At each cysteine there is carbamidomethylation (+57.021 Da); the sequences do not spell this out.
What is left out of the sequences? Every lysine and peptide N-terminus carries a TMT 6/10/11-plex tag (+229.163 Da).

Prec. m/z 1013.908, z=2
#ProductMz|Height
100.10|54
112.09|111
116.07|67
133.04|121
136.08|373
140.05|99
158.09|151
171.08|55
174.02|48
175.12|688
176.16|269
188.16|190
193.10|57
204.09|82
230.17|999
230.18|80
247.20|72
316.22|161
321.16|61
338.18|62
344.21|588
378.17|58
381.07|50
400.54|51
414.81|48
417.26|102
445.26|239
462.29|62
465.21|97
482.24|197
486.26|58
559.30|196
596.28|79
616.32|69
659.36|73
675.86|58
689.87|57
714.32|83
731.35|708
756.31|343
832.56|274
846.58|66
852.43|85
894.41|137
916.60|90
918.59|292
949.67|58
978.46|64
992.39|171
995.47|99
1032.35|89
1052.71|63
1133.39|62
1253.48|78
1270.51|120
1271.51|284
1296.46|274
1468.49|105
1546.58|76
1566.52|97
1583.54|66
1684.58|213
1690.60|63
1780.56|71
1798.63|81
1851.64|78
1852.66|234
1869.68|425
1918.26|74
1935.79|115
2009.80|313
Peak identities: no ion series assigned
Interpretation: unidentified
Observed mass: 2025.801 Da

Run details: Species: Nematostella vectensis. Sample conditions: material: decellularized mesoglea (extracellular matrix). The sample was digested using trypsin. Measured on Q Exactive.